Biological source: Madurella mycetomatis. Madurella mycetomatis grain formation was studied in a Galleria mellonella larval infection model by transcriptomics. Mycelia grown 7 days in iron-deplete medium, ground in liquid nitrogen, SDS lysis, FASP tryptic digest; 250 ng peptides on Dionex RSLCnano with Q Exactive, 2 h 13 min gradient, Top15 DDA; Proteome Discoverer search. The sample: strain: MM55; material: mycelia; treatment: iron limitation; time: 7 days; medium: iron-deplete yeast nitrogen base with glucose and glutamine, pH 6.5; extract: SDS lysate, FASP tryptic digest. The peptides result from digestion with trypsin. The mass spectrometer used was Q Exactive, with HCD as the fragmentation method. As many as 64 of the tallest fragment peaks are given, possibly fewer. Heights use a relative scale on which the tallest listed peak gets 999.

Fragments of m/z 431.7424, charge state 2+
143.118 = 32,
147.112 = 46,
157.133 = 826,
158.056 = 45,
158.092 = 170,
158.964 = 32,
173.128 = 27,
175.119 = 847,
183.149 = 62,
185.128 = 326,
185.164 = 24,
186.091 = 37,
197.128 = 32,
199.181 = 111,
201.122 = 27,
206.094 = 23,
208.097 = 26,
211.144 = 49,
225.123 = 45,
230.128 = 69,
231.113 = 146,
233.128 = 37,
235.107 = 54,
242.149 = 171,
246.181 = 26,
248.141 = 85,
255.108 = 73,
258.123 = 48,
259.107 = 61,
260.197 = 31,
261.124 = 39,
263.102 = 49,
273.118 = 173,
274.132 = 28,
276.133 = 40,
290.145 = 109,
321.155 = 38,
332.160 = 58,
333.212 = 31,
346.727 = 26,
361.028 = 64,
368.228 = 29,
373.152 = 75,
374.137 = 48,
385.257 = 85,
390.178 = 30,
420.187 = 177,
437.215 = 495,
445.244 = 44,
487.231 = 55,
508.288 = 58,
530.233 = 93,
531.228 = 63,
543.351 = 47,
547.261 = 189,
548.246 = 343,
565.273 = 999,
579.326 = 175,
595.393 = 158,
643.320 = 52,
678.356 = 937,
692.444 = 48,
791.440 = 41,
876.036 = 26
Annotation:
175.119: y1
290.145: y2
437.215: y3
565.273: y4
678.356: y5
791.440: y6
185.128: b2
158.092: y1-NH3
273.118: y2-NH3
420.187: y3-NH3
547.261: y4-H2O
548.246: y4-NH3
274.132: y4-H2O^2
157.133: a2
235.107: internal FD-CO
242.149: internal IQ
248.141: internal QF-CO
263.102: internal FD
276.133: internal QF
Candidate: ALIQFDR [0.99]
Modifications: none
Molecular formula: C39H63N11O11
Mass error: -0.7 ppm
Intensity explained: 71%
Protein: 40S ribosomal protein S16 (MMYC01_202604, A0A175WA88)
Protein positions: 107-113
Taxon: Madurella mycetomatis
Termini: one end was not made by the enzyme